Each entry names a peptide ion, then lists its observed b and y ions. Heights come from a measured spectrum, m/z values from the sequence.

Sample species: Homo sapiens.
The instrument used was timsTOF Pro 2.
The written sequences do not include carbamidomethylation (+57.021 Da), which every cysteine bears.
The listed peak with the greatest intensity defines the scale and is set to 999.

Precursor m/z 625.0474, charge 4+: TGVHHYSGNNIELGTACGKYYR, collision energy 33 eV
(423.700, 846) [y6^2]
(459.219, 583) [y7^2]
(477.215, 958) [b9^2]
(501.246, 319) [y3]
(532.263, 389) [b5]
(534.236, 583) [b10^2]
(538.253, 486) [y9^2]
(686.362, 153) [y5]
(695.326, 666) [b6]
(846.393, 513) [y6]
(917.430, 708) [y7]
(1018.477, 999) [y8]
(1075.499, 291) [y9]
(1188.583, 444) [y10]
(1198.564, 166) [y21^2]

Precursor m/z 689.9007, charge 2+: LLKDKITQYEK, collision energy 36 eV
(439.219, 729) [y3]
(598.392, 904) [b5]
(711.476, 698) [b6]
(781.409, 190) [y6]
(1024.531, 840) [y8]
(1103.646, 999) [b9]

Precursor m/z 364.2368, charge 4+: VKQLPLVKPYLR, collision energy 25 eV
(288.203, 304) [y2]
(356.229, 288) [b3]
(451.266, 65) [y3]
(469.313, 456) [b4]
(493.313, 418) [y8^2]
(548.319, 999) [y4]
(566.366, 130) [b5]
(676.414, 60) [y5]
(775.482, 233) [y6]
(888.567, 76) [y7]